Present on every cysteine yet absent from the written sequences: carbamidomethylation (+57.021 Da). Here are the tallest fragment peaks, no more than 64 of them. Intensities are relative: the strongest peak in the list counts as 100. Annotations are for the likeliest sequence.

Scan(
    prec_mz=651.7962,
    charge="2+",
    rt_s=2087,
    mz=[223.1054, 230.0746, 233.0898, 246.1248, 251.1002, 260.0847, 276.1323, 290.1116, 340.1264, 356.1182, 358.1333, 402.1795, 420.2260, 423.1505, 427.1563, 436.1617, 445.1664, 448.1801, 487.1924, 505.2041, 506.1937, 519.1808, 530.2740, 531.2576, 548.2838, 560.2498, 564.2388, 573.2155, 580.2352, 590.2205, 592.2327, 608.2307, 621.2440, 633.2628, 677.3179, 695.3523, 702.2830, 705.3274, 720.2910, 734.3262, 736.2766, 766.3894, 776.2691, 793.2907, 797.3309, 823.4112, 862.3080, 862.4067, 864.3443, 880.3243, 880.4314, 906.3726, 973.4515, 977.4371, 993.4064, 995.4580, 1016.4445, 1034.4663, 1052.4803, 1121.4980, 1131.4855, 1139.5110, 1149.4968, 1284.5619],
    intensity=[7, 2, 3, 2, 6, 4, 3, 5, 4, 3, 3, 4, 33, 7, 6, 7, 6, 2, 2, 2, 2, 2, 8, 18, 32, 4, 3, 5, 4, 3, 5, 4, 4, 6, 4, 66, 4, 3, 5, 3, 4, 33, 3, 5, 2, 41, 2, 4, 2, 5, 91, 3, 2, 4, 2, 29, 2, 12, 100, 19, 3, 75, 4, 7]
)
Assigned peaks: y3 +CLK (420.23) | y4 +Q (548.28) | y5 +F (695.35) | y6 +A (766.39) | y7 +G (823.41) | y8 +G (880.43) | y9 +D (995.46) | y10 +G (1052.48) | y11 +S (1139.51) | b2 +YS (251.10) | b4 +GD (423.15) | b7 +GGA (608.23) | y4-H2O (530.27) | y4-NH3 (531.26) | y10-H2O (1034.47) | y11-H2O (1121.50) | b2-H2O (233.09) | b3-H2O (290.11) | b6-H2O (519.18) | b7-H2O (590.22) | a2 (223.11) | a7 (580.24) | internal-GDG (230.07) | internal-SGD (260.08) | internal-FQ (276.13) | internal-QCL (402.18) | internal-FQC (436.16)
First choice: YSGDGGAFQCLK
Confidence in the match: 90%
PTMs: only the fixed ones
Formula: C56H83N15O19S
Precursor mass error: +5.2 ppm
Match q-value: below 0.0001
Observed mass: 1301.578 Da

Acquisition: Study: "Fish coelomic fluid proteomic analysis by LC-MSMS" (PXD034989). The proteins had been digested by trypsin. Mass spectrometer: timsTOF Pro.